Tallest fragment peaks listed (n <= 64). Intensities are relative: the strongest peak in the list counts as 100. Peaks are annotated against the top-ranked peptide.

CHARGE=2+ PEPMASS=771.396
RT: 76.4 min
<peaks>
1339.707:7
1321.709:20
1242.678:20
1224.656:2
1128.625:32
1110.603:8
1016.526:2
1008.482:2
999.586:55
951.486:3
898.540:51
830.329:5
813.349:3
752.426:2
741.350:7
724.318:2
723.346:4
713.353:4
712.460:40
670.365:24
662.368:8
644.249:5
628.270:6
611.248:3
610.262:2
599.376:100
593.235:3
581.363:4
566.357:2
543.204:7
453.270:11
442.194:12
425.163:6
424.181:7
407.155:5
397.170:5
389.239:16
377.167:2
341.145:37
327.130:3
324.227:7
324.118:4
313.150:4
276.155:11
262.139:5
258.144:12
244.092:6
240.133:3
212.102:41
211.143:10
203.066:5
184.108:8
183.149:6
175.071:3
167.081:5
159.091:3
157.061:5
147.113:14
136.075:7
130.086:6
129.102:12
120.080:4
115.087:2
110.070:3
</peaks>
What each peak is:
147.11  y1
276.16  y2
389.24  y3
599.38  y5
712.46  y6
898.54  y7
999.59  y8
1128.63  y9
1242.68  y10
670.37  y11^2
203.07  b2
543.20  b5
644.25  b6
830.33  b7
129.10  y1-18
130.09  y1-17
258.14  y2-18
581.36  y5-18
1224.66  y10-18
1321.71  y11-18
175.07  a2
183.15  internal-LP-28
184.11  internal-PN-28
211.14  internal-LP
212.10  internal-PN
244.09  internal-NE
324.23  internal-LPL
327.13  internal-DPN
341.15  internal-PNE
442.19  internal-PNET
453.27  internal-PLLE
628.27  internal-PNETW
741.35  internal-PNETWL
159.09  immonium W
Best match: SDPNETWLPLLEK (confident, 99%)
Formula: C70H108N16O23
Theoretical neutral mass: 1540.7773 Da
Bond coverage: 10 of 12
Protein: Calpain catalytic domain-containing protein (SMACR_04079, A0A8S8ZMG9)
Residues: 305-317
Taxon: Sordaria macrospora
Precursor neutral mass: 1540.777 Da
Peptide ends: one end was not made by the enzyme

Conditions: The sample originates from Sordaria macrospora. Sample conditions: strain: R19027 (wild type); genotype: wild type; genome: PRJNA391581; material: mycelium; time: 7 days; medium: BMM liquid medium; method: trypsin digestion, pH 8. Digestion was done with trypsin.